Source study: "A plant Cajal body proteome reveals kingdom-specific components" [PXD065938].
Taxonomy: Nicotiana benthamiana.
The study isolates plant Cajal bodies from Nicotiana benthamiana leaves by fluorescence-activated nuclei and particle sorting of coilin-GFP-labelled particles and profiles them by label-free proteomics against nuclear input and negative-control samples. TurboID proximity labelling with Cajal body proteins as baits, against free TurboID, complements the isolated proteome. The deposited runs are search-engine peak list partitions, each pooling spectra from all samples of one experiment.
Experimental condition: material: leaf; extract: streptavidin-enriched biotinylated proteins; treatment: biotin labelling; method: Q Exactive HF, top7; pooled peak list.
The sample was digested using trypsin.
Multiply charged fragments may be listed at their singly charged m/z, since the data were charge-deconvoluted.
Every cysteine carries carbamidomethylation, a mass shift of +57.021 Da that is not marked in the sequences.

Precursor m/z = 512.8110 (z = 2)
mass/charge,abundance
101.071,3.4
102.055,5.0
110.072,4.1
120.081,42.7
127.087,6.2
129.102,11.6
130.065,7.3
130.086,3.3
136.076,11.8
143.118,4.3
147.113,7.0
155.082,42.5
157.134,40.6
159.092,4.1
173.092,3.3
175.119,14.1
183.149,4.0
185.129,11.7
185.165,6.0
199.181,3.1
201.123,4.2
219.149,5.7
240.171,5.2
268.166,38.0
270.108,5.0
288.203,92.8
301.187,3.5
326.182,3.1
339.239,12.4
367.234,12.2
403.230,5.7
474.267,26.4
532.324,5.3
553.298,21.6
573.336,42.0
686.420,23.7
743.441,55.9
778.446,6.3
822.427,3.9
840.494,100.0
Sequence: ALPGLVADLR
Conf.: firm, 99%
Monoisotopic mass: 1023.6077 Da
Precursor error: -0.2 ppm
Share of listed intensity explained: 75%
Bond coverage: 8 of 9
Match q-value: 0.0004
Observed mass: 1023.607 Da
Residues the ladder does not order: A1-L2
Ion assignments:
- 840.49: y8
- 288.20: y2
- 743.44: y7
- 155.08: PG internal
- 573.34: y5
- 157.13: a2
- 268.17: LPG internal
- 474.27: y4
- 686.42: y6
- 553.30: PGLVAD internal
- 175.12: y1
- 367.23: PGLV internal
- 185.13: b2
- 127.09: PG-CO internal
- 403.23: y3